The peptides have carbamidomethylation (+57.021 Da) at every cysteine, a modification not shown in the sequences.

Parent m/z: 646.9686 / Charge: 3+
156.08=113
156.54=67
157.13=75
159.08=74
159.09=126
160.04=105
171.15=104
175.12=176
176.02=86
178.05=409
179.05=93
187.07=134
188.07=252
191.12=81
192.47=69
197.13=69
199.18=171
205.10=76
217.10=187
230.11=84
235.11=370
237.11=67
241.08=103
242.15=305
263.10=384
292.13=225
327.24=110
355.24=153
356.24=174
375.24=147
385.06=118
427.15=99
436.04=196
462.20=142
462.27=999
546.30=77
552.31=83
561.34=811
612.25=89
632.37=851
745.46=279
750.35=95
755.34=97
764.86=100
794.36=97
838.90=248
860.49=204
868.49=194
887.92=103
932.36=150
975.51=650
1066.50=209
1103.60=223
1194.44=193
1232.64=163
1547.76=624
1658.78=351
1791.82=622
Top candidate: FDEGEEEKDDLAVSSIR [very high]
Modified residues: none | Elemental formula: C81H127N21O34 | Calculated monoisotopic mass: 1937.8854 Da | Intensity explained: 60% | Bonds covered: 13 of 16 | Protein: Protein AATF (Aatf, Q9JKX4) | Residues: 40-56 | Neutral mass: 1937.884 Da | Residues the ladder does not order: G4-E6, S15-I16
Ion assignments: y1 at 175.12; y3 at 375.24; y4 at 462.27; y5 at 561.34; y6 at 632.37; y7 at 745.46; y8 at 860.49; y9 at 975.51; y10 at 1103.60; y10^2+ at 552.31; y11 at 1232.64; y14 at 1547.76; y15^2+ at 838.90; y16 at 1791.82; b2 at 263.10; b10 at 1194.44; y15-H2O at 1658.78; a2 at 235.11; int EG-CO at 159.08; int EG at 187.07

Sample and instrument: Sampled organism(s): Mus musculus. Sample details: strain: EGFP-SSC cell line; material: spermatogonial stem cell lysate; treatment: H3K9me2 peptide bait; time: 48 h differentiation co-culture; extract: biotin-streptavidin peptide pull-down, on-bead digest. Enzymatic digestion was performed using trypsin. Measurements were performed with Orbitrap Fusion Lumos as the instrument. Where isotope peaks gave a fragment's charge, it was converted to its singly charged m/z.